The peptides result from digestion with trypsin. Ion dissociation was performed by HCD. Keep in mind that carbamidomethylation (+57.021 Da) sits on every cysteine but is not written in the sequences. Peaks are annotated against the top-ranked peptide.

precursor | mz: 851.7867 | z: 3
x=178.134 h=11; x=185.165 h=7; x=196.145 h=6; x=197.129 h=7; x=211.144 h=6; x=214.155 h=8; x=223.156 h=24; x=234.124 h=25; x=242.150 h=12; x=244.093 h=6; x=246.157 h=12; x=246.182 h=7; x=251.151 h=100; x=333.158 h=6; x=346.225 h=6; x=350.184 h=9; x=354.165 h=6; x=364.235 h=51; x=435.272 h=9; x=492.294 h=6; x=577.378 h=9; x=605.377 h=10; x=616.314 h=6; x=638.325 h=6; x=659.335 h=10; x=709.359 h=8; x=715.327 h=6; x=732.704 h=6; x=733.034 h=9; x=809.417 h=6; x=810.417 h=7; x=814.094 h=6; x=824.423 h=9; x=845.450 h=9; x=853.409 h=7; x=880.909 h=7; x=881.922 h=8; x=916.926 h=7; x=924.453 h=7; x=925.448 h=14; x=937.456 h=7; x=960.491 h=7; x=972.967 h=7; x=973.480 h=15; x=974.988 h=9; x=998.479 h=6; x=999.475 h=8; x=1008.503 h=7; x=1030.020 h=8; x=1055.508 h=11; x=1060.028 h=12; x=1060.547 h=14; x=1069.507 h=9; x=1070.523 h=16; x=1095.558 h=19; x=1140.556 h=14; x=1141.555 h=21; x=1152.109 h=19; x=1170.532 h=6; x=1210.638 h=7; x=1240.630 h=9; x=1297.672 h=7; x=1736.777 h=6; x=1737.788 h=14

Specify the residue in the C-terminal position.
K (lysine).

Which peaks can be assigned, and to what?
246.182 → y2
577.378 → y5
960.491 → y8
1210.638 → y10
1297.672 → y11
824.423 → y15^2+
925.448 → y17^2+
974.988 → y18^2+
1095.558 → y21^2+
1152.109 → y22^2+
814.094 → y23^3+
251.151 → b2
364.235 → b3
435.272 → b4
492.294 → b5
605.377 → b6
709.359 → y12-NH3^2+
346.225 → b3-H2O
223.156 → a2
242.150 → int. LAG

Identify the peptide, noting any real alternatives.
LHLAGLVSDGGVHSHIDHMFALVK [99%]